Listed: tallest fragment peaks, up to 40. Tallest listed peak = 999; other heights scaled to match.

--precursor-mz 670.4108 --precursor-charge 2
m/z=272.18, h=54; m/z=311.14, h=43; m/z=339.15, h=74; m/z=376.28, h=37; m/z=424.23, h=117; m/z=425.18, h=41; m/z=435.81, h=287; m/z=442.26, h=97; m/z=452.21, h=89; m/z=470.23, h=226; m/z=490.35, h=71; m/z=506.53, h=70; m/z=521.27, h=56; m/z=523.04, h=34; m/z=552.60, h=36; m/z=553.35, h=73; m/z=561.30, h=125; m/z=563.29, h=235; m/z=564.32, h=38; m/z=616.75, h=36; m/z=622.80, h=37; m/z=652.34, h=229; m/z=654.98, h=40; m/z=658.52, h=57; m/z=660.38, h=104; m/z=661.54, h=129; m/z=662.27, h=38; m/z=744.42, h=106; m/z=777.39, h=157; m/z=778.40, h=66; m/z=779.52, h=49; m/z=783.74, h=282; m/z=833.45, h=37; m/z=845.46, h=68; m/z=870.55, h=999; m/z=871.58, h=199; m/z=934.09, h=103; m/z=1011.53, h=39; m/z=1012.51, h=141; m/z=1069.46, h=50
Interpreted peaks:
a3	272.18
b4-H2O	339.15
y1	376.28
y6++	435.81
a5	442.26
b5-H2O	452.21
b5	470.23
y2	490.35
y3	561.30
a7	652.34
y4	660.38
p-H2O++	661.54
b7-H2O	662.27
b9-NH3	833.45
y6	870.55
y6 iso1	871.58
Proposed sequence: ELGGIPIVANK[TMT6plex]
Certainty: near certain, 99%
Mods: a TMT 6/10/11-plex tag on K11
Chemical formula: C58[13C]4H107N14[15N]O17
Calculated monoisotopic mass: 1338.8074 Da
Error: -0.3 ppm
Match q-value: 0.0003
Precursor neutral mass: 1338.807 Da
Order not fixed by the main ion series: E1-I5, P6-I7

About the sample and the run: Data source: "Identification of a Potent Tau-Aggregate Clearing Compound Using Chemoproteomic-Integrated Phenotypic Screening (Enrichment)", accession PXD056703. Biological source: Homo sapiens. Sample conditions: strain: SH-SY5Y; material: cell lysate; extract: streptavidin enrichment of probe-labelled proteins. Cleaved with trypsin. The measurements used Orbitrap Fusion Lumos as the mass spectrometer and CID for fragmentation. Low-resolution MS/MS; allow 0.5 m/z on fragment masses.